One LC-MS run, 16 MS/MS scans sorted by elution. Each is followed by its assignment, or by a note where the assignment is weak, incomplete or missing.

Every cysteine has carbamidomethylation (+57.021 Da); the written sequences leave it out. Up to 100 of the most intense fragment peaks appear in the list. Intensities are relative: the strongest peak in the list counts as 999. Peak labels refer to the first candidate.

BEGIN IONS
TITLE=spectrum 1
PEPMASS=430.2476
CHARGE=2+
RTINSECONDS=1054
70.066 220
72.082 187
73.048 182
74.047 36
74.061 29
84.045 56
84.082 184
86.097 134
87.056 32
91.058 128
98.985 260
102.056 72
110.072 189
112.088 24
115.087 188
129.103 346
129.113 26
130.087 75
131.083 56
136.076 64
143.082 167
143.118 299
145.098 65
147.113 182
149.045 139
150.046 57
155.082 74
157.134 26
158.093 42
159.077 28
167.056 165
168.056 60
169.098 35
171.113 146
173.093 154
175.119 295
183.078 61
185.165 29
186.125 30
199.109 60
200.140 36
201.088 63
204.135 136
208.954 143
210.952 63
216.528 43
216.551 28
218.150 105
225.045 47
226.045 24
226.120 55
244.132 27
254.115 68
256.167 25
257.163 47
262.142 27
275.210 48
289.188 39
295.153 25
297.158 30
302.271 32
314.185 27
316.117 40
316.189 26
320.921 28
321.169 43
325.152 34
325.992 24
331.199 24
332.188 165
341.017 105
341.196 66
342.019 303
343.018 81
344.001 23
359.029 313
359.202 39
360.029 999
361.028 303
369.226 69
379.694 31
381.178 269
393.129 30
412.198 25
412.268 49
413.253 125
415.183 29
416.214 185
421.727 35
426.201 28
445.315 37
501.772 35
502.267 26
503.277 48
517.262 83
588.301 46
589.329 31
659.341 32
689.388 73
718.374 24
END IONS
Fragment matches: 72.082 immonium V | 84.045 immonium E-H2O | 84.082 immonium K-NH3 | 102.056 immonium E | 129.103 y1-H2O | 130.087 y1-NH3 | 143.118 a2 | 147.113 y1 | 171.113 b2 | 275.210 y2 | 415.183 b4 | 445.315 y4 | 689.388 y6
Best candidate: AVDEAVKK - 0.40

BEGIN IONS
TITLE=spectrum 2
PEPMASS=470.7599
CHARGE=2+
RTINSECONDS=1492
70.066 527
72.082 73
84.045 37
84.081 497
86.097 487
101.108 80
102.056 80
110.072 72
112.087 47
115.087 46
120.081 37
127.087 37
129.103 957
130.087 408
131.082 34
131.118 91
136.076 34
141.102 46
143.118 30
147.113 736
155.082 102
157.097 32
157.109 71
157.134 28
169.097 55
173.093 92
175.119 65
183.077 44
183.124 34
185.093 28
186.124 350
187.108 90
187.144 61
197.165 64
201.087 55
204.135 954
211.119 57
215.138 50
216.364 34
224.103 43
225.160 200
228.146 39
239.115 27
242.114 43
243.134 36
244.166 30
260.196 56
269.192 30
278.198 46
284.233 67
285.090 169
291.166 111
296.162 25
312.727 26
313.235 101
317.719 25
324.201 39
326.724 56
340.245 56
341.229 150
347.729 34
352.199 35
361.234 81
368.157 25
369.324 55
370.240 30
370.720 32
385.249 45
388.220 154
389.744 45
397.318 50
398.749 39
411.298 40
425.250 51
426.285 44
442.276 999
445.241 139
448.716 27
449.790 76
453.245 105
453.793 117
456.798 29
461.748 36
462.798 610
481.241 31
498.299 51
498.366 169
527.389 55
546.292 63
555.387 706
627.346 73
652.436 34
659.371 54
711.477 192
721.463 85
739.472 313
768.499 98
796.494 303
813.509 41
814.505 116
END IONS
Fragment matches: 84.045 immonium E-H2O | 84.081 immonium K-NH3 | 86.097 immonium L/I | 101.108 immonium K | 102.056 a1 | 110.072 immonium H | 129.103 y1-H2O | 130.087 y1-NH3 | 147.113 y1 | 173.093 a2 | 183.077 b2-H2O | 201.087 b2 | 260.196 y2 | 296.162 b3-H2O | 370.720 y6++ | 461.748 precursor-H2O++ | 498.299 y4 | 627.346 y5
Best candidate: EALETHIK - 0.55

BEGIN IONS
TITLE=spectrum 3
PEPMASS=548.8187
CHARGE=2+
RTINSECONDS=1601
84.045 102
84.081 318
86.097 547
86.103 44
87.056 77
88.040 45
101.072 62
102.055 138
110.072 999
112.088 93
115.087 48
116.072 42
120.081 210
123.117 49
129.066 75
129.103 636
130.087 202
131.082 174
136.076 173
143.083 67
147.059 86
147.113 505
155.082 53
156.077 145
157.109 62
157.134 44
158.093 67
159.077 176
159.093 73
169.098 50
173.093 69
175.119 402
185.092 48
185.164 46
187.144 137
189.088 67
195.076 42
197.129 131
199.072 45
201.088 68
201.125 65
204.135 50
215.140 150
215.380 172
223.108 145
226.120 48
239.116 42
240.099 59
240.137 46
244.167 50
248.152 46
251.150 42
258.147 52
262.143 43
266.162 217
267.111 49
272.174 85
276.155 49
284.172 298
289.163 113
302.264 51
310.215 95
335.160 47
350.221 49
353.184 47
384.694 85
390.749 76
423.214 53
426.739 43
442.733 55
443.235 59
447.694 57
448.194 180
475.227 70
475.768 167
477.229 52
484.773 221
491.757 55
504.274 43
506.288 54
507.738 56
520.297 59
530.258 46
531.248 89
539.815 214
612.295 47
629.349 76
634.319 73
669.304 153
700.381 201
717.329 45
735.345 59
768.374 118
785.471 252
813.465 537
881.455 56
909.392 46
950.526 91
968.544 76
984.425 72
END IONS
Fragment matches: 84.045 immonium E-H2O | 84.081 immonium K-NH3 | 86.097 immonium L/I | 102.055 immonium E | 110.072 immonium H | 112.088 immonium R-NH3 | 129.103 y1-H2O | 130.087 y1-NH3 | 147.113 y1 | 266.162 y2-H2O | 284.172 y2 | 475.768 b8++ | 539.815 precursor-H2O++ | 629.349 b5 | 700.381 b6 | 785.471 a7 | 813.465 b7 | 950.526 b8
Best candidate: RVLMEAIHK - 0.50

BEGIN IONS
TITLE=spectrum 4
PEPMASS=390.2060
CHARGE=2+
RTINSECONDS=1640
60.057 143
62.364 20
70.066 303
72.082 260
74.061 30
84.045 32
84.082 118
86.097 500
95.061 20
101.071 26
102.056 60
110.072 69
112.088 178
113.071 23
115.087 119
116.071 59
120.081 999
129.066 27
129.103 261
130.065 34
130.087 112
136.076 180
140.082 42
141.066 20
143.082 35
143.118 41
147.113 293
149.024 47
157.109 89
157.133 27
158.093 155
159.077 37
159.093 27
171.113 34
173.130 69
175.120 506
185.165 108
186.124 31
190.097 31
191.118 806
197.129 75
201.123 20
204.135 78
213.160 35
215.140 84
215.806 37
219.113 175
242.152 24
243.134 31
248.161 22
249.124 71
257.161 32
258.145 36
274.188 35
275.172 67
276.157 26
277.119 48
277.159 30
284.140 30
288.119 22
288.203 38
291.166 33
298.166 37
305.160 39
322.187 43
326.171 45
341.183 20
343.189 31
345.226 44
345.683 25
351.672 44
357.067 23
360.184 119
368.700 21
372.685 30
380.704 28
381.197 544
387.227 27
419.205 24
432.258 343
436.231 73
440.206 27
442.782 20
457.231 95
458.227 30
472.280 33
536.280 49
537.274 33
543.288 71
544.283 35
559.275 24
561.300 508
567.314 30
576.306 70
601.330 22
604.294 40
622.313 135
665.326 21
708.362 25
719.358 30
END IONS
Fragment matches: 72.082 immonium V | 84.045 immonium E-H2O | 102.056 immonium E | 112.088 immonium R-NH3 | 120.081 immonium F | 141.066 SA-H2O internal | 143.118 AV-CO internal | 157.109 y1-H2O | 158.093 y1-NH3 | 159.077 SA internal | 171.113 AV internal | 175.120 y1 | 191.118 a2 | 219.113 b2 | 249.124 FE-CO internal | 257.161 y2-NH3 | 258.145 SAV internal | 274.188 y2 | 277.119 FE internal | 288.119 ESA internal | 345.226 y3 | 345.683 y6-H2O++ | 432.258 y4 | 543.288 y5-H2O | 561.300 y5
Best candidate: AFESAVR - 0.95

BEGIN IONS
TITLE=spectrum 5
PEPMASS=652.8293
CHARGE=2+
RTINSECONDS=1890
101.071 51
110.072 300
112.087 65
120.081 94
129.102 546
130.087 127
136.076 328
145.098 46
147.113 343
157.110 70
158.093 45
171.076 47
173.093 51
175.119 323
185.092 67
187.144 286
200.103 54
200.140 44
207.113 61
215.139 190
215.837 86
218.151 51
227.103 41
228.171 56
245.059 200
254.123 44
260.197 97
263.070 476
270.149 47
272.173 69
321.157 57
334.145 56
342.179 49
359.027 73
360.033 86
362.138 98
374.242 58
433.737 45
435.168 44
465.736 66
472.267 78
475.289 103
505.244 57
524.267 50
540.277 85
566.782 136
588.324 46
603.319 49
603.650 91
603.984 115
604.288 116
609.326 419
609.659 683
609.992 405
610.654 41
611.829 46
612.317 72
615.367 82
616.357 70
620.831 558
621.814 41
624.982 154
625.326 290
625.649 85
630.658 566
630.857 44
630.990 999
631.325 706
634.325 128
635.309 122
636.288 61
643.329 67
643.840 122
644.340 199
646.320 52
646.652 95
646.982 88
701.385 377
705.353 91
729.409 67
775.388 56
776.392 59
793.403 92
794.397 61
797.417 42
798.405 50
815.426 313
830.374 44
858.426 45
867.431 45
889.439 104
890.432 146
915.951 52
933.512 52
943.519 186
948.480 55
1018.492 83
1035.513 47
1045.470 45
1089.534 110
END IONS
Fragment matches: 112.087 immonium R-NH3 | 145.098 a2 | 157.110 y1-H2O | 158.093 y1-NH3 | 173.093 b2 | 175.119 y1 | 270.149 b3 | 465.736 y10-H2O++ | 566.782 y12++ | 634.325 y6 | 705.353 y7 | 948.480 y10 | 1018.492 y11-NH3 | 1035.513 y11
Best candidate: ATPSSGVAGSSLDR - 0.45

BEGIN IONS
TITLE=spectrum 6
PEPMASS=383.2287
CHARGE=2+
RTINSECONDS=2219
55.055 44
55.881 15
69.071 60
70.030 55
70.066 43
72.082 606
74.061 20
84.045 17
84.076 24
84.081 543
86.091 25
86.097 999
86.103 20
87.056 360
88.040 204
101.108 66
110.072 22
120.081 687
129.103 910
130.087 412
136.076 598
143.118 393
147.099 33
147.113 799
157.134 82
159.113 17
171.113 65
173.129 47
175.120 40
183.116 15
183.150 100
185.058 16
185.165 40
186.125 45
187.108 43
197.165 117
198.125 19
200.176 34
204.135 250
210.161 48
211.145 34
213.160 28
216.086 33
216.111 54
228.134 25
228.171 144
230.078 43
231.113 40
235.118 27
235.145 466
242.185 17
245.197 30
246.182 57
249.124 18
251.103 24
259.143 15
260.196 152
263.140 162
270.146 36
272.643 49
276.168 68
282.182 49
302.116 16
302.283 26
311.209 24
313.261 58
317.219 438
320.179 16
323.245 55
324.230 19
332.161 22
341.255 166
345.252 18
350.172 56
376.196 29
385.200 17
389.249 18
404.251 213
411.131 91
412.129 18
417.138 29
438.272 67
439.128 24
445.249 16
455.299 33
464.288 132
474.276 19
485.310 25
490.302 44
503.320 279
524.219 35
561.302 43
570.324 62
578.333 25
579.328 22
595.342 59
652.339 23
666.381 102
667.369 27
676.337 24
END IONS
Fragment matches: 72.082 immonium V | 84.081 immonium K-NH3 | 86.097 immonium L/I | 101.108 immonium K | 129.103 y1-H2O | 130.087 y1-NH3 | 136.076 immonium Y | 143.118 LG-CO internal | 147.113 y1 | 171.113 LG internal | 186.125 y2-H2O | 187.108 y2-NH3 | 204.135 y2 | 235.145 a2 | 263.140 b2 | 317.219 y3 | 332.161 YVS-H2O internal | 350.172 YVS internal | 404.251 y4 | 485.310 y5-H2O | 503.320 y5 | 666.381 y6
Best candidate: VYVSLGK - 0.95

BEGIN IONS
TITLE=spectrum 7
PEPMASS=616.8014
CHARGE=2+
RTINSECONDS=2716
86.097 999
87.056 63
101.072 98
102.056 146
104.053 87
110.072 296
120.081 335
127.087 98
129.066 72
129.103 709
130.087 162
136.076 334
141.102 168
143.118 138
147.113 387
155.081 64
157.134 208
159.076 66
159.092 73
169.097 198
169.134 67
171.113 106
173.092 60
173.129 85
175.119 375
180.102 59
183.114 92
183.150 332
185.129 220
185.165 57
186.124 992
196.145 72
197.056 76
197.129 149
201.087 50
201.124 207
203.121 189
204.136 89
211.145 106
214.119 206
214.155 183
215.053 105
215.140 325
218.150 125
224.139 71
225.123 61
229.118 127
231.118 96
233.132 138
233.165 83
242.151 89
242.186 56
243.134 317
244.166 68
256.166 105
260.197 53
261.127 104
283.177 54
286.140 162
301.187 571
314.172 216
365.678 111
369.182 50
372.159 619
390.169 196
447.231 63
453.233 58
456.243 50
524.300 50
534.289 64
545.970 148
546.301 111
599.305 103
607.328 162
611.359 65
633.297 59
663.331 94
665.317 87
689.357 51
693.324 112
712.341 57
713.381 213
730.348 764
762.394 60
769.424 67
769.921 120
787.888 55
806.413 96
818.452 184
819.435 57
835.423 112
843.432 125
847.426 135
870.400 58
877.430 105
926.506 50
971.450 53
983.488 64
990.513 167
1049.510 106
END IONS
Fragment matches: 86.097 immonium L/I | 102.056 a1 | 104.053 immonium M | 175.119 y1 | 215.140 a2 | 225.123 b2-H2O | 243.134 b2 | 365.678 y8++ | 372.159 b3-H2O | 390.169 b3 | 447.231 y5 | 633.297 y7 | 712.341 y8-H2O | 730.348 y8 | 843.432 y9
Best candidate: EIM(ox)LPGEGGSAR - 0.85
Likely interfering peptide: AIAMSATDGLQR (2+), giving 185.129 b2 | 256.166 b3 | 689.357 y6 | 847.426 y8 | 1049.510 y10

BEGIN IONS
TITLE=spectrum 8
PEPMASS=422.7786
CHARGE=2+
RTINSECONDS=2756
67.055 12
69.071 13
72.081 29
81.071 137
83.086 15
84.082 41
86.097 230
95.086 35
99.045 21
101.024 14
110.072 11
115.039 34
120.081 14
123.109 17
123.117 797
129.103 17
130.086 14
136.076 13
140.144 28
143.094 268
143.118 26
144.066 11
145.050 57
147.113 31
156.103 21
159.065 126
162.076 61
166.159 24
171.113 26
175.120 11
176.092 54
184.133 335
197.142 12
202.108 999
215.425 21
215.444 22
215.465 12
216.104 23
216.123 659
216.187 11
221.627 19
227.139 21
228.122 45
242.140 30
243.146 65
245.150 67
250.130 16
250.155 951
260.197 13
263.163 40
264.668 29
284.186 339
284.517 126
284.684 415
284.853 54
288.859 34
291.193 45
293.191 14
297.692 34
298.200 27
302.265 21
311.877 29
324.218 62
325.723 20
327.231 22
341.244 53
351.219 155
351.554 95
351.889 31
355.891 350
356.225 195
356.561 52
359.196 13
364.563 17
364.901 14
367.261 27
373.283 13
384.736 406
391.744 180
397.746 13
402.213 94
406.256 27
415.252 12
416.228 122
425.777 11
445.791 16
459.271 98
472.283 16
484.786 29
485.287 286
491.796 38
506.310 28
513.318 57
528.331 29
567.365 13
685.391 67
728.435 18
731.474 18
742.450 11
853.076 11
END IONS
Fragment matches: 84.082 immonium K-NH3 | 86.097 immonium L/I | 129.103 y1-H2O | 130.086 y1-NH3 | 143.118 a2 | 147.113 y1 | 171.113 b2 | 260.197 y2 | 359.196 b4 | 373.283 y3 | 472.283 b5 | 567.365 b6-H2O | 731.474 y7
Best candidate: IGSTILIK - 0.55

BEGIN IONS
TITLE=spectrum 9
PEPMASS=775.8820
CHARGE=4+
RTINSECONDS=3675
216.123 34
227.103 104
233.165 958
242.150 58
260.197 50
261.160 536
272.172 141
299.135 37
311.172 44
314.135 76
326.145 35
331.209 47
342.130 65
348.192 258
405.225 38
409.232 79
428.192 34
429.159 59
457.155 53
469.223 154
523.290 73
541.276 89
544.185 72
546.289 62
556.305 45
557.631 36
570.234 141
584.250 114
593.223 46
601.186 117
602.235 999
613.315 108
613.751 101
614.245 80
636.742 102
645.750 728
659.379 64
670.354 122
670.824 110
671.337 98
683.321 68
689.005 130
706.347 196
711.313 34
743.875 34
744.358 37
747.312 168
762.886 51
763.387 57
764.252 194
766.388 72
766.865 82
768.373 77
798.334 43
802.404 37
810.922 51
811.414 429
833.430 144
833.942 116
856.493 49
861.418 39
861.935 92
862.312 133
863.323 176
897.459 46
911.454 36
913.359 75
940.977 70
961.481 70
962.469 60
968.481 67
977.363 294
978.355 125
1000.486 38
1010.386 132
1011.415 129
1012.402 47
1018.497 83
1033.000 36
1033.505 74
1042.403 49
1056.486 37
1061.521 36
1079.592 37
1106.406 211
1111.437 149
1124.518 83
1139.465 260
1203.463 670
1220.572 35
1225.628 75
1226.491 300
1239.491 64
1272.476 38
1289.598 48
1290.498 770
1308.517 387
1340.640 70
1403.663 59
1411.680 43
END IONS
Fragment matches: nothing assigned
Best candidate: no peptide assigned
Some peaks fit a peptide that may have been co-isolated: FISPEDDYDFM(ox)R (2+), giving 261.160 b2 | 348.192 b3 | 469.223 y3 | 584.250 y4 | 747.312 y5 | 977.363 y7 | 1106.406 y8 | 1203.463 y9 | 1290.498 y10

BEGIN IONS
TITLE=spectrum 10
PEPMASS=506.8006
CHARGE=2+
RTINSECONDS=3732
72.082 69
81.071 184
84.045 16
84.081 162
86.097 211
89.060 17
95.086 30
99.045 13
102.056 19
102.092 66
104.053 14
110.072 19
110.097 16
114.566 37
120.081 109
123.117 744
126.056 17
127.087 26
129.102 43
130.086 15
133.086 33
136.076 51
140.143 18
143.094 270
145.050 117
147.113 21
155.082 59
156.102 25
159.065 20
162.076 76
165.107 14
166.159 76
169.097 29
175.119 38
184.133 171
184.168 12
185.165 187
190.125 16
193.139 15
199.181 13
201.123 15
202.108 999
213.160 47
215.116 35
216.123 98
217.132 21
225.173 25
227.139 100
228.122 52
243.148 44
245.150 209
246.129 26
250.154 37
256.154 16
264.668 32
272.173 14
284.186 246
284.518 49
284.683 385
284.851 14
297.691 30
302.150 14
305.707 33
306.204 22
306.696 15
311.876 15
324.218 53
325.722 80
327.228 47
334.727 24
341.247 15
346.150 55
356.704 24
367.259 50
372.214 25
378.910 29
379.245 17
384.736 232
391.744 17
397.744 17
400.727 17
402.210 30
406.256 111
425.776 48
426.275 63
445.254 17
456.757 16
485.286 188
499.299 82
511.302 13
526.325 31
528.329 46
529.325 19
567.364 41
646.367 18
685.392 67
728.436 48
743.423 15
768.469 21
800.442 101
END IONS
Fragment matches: 72.082 immonium V | 86.097 immonium L/I | 120.081 immonium F | 175.119 y1 | 185.165 a2 | 213.160 b2 | 250.154 y4++ | 372.214 y6++ | 400.727 y7++ | 499.299 y4 | 646.367 y5 | 743.423 y6 | 800.442 y7
Best candidate: VIGPFPNLR - 0.50

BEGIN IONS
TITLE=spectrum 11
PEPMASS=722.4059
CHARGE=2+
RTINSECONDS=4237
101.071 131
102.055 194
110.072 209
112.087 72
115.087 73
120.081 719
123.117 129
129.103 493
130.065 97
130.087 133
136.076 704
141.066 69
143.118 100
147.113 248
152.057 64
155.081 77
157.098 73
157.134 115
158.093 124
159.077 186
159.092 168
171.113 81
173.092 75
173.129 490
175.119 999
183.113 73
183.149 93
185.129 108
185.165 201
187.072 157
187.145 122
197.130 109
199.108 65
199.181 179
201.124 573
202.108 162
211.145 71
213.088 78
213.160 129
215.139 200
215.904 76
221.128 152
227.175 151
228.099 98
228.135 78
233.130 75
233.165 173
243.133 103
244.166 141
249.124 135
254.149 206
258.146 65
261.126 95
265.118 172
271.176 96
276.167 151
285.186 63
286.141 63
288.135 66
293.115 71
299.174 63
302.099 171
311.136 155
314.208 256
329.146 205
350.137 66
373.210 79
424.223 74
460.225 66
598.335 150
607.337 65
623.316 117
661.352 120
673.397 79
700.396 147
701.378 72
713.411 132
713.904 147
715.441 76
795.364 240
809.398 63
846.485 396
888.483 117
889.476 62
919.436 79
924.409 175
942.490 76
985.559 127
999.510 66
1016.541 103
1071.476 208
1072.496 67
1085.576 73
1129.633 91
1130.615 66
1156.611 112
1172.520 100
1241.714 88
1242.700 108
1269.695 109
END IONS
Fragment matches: 112.087 immonium R-NH3 | 136.076 immonium Y | 158.093 y1-NH3 | 175.119 y1 | 228.099 b2 | 271.176 y2-NH3 | 299.174 LNA internal | 311.136 b3-H2O | 329.146 b3 | 424.223 b4-H2O | 598.335 b5 | 846.485 y7 | 985.559 y8-NH3 | 1085.576 b9 | 1156.611 b10 | 1269.695 b11
Best candidate: (ac)-ANTLRPYLNAIR - 0.70
Likely interfering peptide: GTLTFEGDATFER (2+), giving 159.077 b2 | 373.210 b4 | 623.316 y5 | 795.364 y7 | 924.409 y8 | 1071.476 y9 | 1172.520 y10

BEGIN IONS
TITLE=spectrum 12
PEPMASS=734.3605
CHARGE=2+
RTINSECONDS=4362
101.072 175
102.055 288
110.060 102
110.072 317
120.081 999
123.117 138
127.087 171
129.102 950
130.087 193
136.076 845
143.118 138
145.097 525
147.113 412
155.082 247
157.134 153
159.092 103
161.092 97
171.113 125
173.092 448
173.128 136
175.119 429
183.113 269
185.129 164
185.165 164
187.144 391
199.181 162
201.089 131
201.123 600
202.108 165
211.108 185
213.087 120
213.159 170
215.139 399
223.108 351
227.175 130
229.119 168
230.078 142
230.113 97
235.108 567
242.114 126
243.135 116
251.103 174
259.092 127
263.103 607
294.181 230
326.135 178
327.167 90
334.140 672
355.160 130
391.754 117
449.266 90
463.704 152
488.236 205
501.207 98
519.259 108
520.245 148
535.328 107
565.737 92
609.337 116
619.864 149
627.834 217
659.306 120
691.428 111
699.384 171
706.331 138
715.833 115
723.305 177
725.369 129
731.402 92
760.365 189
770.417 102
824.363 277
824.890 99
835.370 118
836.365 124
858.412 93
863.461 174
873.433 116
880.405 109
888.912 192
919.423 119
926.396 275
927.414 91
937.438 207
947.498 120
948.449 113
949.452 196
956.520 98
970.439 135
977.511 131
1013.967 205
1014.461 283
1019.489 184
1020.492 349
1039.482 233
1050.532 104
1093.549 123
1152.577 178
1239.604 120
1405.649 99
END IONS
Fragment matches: 101.072 immonium Q | 102.055 a1 | 120.081 immonium F | 129.102 y1-H2O | 130.087 y1-NH3 | 147.113 y1 | 201.123 a2 | 211.108 b2-H2O | 229.119 b2 | 294.181 y2 | 326.135 b3-H2O | 535.328 y4 | 691.428 y6 | 863.461 y8 | 977.511 y9 | 1239.604 y11
Best candidate: EVDFNGDGVLQFK - 0.90
Likely interfering peptide: DFAIALESDEEVK (2+), giving 263.103 b2 | 334.140 b3 | 706.331 y6 | 835.370 y7 | 948.449 y8 | 1019.489 y9

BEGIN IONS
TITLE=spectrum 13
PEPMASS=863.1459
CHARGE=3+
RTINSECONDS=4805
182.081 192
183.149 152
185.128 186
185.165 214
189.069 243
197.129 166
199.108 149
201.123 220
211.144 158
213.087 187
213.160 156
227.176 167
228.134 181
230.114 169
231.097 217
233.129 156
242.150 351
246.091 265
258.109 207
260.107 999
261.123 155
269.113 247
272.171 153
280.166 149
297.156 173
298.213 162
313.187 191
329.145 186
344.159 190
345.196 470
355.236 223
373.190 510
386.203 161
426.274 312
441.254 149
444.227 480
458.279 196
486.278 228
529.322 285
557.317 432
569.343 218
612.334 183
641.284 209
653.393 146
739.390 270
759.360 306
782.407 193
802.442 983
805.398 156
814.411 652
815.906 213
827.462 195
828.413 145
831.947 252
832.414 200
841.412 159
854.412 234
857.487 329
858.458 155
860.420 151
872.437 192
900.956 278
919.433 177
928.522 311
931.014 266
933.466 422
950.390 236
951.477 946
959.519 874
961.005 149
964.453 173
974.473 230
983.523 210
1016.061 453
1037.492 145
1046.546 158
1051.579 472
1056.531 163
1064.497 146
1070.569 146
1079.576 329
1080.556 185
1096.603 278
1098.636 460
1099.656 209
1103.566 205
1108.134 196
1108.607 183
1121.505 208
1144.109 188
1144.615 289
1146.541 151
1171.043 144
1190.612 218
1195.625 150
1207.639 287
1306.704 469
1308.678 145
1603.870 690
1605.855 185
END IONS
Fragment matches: nothing assigned
Best candidate: unidentified

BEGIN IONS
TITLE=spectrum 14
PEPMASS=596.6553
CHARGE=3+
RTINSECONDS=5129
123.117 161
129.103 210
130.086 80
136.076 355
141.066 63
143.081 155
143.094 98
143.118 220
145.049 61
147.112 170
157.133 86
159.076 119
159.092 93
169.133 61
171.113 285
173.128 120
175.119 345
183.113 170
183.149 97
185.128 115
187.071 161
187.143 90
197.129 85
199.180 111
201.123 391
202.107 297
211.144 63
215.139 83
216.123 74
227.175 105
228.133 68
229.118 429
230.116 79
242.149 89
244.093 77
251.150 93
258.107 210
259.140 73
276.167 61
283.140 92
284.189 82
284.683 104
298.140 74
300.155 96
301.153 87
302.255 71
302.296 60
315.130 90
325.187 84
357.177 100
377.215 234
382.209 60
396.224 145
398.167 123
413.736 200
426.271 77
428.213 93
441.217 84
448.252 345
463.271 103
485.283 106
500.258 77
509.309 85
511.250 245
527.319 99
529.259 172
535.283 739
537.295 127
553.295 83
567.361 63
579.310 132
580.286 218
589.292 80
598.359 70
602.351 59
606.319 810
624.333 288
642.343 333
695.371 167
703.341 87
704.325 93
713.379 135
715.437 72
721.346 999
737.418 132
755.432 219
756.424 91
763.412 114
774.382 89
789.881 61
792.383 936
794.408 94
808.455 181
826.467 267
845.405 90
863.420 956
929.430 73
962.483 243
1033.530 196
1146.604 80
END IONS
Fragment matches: nothing assigned
Best candidate: none found

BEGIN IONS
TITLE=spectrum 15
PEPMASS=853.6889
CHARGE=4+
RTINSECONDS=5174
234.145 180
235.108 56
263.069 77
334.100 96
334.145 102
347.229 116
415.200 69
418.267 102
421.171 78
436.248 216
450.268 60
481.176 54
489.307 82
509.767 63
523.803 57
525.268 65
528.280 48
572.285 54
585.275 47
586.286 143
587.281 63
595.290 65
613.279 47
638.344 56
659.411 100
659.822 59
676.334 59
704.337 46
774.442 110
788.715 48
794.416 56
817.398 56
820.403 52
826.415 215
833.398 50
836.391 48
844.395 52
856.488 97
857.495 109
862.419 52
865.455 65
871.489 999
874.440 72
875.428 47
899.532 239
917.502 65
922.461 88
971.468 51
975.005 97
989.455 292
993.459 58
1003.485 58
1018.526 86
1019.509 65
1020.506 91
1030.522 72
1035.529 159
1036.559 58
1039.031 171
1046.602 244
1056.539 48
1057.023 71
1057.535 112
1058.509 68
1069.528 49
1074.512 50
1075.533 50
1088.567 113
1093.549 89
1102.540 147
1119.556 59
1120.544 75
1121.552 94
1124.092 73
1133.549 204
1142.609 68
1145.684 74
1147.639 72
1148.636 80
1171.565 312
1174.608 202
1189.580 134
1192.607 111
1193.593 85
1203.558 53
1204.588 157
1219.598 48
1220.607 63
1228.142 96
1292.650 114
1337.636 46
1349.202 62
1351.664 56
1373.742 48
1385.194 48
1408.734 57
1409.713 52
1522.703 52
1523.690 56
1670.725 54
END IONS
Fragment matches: 1019.509 y18-H2O++ | 1057.023 y19++ | 1075.533 b21++ | 1147.639 y11 | 1148.636 y11 isotope | 1192.607 y22++ | 1203.558 b24-NH3++ | 1219.598 y23-NH3++ | 1228.142 y23++ | 1292.650 y24++ | 1349.202 y25++ | 1409.713 y13
Best candidate: ISATEAAALEAGTIGFDRDIFDGTASLQSLKDK - 0.80

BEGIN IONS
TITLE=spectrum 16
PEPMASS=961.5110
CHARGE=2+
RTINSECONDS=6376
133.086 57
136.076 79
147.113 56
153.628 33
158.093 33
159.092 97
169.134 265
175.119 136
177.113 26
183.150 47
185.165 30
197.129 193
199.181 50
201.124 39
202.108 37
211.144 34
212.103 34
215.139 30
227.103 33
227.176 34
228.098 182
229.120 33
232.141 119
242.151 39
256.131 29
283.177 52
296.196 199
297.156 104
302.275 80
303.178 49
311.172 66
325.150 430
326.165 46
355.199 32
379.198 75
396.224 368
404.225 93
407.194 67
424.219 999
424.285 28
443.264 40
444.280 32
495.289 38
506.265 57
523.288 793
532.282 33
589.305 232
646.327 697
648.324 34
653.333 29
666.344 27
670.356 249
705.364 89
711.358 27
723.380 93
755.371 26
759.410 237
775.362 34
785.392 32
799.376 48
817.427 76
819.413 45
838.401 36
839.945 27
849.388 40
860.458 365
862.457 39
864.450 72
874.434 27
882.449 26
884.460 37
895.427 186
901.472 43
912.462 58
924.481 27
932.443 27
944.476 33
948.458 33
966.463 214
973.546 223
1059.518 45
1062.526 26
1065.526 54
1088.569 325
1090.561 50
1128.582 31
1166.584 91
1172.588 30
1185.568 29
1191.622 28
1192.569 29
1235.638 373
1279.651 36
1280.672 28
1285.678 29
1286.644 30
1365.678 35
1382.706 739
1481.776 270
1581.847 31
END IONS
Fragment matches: nothing assigned
Best candidate: not identified

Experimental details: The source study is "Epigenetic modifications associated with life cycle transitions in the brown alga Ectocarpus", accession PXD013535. The sample is from Ectocarpus siliculosus. The peptides result from digestion with trypsin. Instrument and fragmentation method: Q Exactive HF-X, HCD.